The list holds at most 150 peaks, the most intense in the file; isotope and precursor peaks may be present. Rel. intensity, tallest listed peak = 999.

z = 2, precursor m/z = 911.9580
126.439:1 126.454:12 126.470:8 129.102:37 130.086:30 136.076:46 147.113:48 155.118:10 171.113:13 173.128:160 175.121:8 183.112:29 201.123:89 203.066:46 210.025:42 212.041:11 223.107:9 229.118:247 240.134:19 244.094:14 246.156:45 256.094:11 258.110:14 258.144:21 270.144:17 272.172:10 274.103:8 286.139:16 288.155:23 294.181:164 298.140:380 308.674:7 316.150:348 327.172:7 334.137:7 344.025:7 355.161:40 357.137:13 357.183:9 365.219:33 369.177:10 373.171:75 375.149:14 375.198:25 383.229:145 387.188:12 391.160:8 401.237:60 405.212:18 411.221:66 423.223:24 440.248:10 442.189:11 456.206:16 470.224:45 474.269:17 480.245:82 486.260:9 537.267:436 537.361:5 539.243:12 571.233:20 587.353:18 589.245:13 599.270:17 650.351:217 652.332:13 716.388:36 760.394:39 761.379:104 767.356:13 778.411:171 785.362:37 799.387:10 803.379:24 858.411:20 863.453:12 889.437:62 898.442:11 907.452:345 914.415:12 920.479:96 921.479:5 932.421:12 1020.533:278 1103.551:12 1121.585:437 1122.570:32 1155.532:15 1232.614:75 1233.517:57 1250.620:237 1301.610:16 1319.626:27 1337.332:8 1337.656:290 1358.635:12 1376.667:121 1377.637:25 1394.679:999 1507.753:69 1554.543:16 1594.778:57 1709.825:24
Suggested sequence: IN[Deamidated]SIGSETLEQIGGEFK
Confidence in the match: firm
Mods: deamidation on N2 | Formula: C79H127N19O30 | Monoisotopic mass: 1821.8996 Da | Precursor error: +1.0 ppm | Matched intensity: 80% | Protein: Uncharacterized protein (SMACR_05542, A0A8S9A1P9) | Species: Sordaria macrospora
Fragment annotation: y1-H2O at 129.102, y1-NH3 at 130.086, y1 at 147.113, int(IG) at 171.113, a2 at 201.123, int(N[Deamidated]S) at 203.066, b2 at 229.118, int(SIG-H2O) at 240.134, int(GGE) at 244.094, int(GSE-H2O) at 256.094, int(EQ) at 258.110, int(SIG) at 258.144, int(GSE) at 274.103, a3 at 288.155, y2 at 294.181, b3-H2O at 298.140, b3 at 316.150, int(GEF) at 334.137, int(N[Deamidated]SIG) at 373.171, int(GSET) at 375.149, int(IGSE) at 387.188, int(GGEF) at 391.160, y3-H2O at 405.212, b4-H2O at 411.221, y3 at 423.223, y4 at 480.245, b5 at 486.260, y5 at 537.267, y6 at 650.351, y7-H2O at 760.394, y7-NH3 at 761.379, y7 at 778.411, b8-H2O at 785.362, b8 at 803.379, y8-H2O at 889.437, b9-H2O at 898.442, y8 at 907.452, y9 at 1020.533, y10 at 1121.585, y11-H2O at 1232.614, y11 at 1250.620, y12 at 1337.656, y13-H2O at 1376.667, y13 at 1394.679, y14 at 1507.753, y16 at 1709.825

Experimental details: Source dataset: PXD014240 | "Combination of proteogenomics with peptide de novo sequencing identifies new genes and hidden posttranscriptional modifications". Derived from Sordaria macrospora. Conditions of this sample: strain: R19027 (wild type); genotype: wild type; genome: PRJNA391581; material: mycelium; time: 7 days; medium: BMM liquid medium; method: trypsin digestion, pH 8. Digest: trypsin.